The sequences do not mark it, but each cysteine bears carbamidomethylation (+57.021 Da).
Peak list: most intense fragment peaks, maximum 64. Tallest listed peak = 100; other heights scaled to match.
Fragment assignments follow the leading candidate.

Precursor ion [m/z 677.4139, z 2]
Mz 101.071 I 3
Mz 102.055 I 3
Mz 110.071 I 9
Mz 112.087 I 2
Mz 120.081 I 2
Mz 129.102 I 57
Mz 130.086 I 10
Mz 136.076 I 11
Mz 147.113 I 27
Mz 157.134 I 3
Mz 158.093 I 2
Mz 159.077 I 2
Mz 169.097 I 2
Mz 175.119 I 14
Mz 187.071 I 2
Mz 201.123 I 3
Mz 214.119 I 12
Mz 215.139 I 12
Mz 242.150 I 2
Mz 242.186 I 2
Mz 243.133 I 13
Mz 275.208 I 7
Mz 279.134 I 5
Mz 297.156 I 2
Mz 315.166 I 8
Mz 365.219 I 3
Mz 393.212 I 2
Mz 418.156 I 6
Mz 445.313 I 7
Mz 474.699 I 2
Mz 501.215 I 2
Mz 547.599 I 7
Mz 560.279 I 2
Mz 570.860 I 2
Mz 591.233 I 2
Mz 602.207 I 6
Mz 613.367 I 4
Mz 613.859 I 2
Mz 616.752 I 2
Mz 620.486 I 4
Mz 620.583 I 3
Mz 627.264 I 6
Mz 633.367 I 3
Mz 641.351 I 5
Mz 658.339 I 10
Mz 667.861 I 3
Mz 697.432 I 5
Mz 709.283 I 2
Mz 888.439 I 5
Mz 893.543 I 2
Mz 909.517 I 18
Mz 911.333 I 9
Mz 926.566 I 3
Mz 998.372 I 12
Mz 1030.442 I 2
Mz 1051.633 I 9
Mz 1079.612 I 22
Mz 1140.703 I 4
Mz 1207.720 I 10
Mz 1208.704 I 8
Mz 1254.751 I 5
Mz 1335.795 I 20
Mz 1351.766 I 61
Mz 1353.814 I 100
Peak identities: y1+ at 147.113; y2+ at 275.208; y4+ at 445.313; y10+ at 1140.703; y10++ at 570.860; y11+ at 1254.751; b2+ at 214.119; b3+ at 315.166; b6+ at 697.432; b8+ at 909.517; b10+ at 1079.612; b11+ at 1207.720; y1-H2O+ at 129.102; y1-NH3+ at 130.086; b3-H2O+ at 297.156; a10+ at 1051.633; precursor+ at 1353.814; imm(R-NH3) at 112.087
Peptide: VNTLIRPDGLKK, very strong
Modified residues: none
Molecular formula: C60H108N18O17
Error: -0.5 ppm
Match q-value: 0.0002
Protein's organism: Trypanosoma brucei
Order not shown by the fragments: L4-R6, P7-D8, G9-L10

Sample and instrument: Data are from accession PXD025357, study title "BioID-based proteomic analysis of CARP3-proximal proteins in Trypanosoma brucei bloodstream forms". Organism: Trypanosoma brucei. Experimental condition: material: cells; time: bloodstream form. The enzyme used for digestion was trypsin. Mass spectrometer used: Q Exactive. Charge deconvolution was applied to those fragments whose charge was readable.